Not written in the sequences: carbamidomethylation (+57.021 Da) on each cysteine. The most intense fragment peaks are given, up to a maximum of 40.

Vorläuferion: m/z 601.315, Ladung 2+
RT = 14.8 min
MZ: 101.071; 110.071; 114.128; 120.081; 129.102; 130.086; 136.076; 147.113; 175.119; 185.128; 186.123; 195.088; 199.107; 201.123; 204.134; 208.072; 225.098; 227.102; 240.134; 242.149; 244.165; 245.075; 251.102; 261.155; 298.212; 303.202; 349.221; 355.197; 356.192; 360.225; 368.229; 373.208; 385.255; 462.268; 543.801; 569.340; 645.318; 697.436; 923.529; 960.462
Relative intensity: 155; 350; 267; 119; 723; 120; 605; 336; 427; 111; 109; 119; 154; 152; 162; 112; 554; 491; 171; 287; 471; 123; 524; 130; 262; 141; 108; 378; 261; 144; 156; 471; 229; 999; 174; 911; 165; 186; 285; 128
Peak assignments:
y1 +R 175.119
y5 569.340
y6 +K 697.436
y6²⁺ 349.221
y8 +PE 923.529
y8²⁺ 462.268
y9²⁺ +Y 543.801
a2 251.102
int(PEK) 355.197
imm(Y) 136.076
Shortlist:
  DYPEKPPTVR (near certain)
Formula: C54H84N14O17
Share of listed intensity explained: 39%
Bond coverage: 5 of 9
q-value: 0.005
Precursor neutral mass: 1200.615 Da
Residues the ladder does not order: P3-E4, P6-V9

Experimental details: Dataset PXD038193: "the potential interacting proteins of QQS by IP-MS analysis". Organism of origin: Arabidopsis thaliana. Experimental condition: material: anthers; time: flower stage 12-15; genotype: QQS overexpression (35S:QQS-Flag); extract: anti-FLAG immunoprecipitation. Protein digestion was performed with trypsin. MS2 spectra: HCD, acquired on LTQ.